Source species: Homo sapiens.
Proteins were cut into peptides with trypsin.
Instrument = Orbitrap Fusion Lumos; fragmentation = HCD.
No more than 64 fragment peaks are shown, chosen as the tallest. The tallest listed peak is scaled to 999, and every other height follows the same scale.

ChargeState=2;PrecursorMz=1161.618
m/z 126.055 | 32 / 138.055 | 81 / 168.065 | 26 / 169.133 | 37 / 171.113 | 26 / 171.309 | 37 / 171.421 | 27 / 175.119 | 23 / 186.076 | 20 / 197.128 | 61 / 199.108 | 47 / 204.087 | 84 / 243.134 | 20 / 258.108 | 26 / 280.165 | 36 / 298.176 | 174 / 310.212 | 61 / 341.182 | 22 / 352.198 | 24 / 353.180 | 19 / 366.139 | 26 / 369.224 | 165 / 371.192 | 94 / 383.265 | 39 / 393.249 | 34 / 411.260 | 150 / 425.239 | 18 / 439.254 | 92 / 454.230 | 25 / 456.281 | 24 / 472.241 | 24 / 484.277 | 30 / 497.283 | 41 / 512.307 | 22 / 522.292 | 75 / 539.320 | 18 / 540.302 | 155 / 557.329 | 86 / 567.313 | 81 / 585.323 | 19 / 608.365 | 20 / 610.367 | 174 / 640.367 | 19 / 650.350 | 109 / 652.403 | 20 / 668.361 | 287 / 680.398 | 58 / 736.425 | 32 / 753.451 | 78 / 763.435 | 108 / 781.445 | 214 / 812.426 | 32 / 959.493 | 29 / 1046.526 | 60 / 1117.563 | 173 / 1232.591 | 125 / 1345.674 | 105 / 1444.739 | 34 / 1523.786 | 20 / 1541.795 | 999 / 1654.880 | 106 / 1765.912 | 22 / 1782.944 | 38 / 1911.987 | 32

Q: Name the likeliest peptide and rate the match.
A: TPVLEQLPVLDASFSDLGAPPR - 0.99

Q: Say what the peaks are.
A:
175.12 y1
369.22 y3
497.28 y5
610.37 y6
812.43 y8
959.49 y9
1046.53 y10
1117.56 y11
1232.59 y12
1345.67 y13
1444.74 y14
1541.80 y15
1654.88 y16
1782.94 y17
1911.99 y18
199.11 b2
298.18 b3
411.26 b4
540.30 b5
668.36 b6
781.45 b7
352.20 y3-NH3
1523.79 y15-H2O
1765.91 y17-NH3
280.17 b3-H2O
393.25 b4-H2O
522.29 b5-H2O
650.35 b6-H2O
763.44 b7-H2O
171.11 a2
383.27 a4
512.31 a5
640.37 a6
753.45 a7
169.13 internal PV-CO
197.13 internal PV
243.13 internal LE
258.11 internal EQ
310.21 internal PVL
353.18 internal LEQ-H2O
371.19 internal LEQ
425.24 internal PVLD
439.25 internal PVLE
484.28 internal LEQL
567.31 internal PVLEQ
680.40 internal PVLEQL

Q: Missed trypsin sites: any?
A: No.

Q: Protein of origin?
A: Collagen alpha-2(XI) chain (COL11A2, P13942), residues 1702 to 1723.

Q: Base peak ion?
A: The ion observed at m/z 1541.795 is y15. It represents the last 15 residues (PVLDASFSDLGAPPR), charge 1+.

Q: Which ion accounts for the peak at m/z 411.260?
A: m/z 411.260, ion b4, the first 4 residues (TPVL), charge 1+.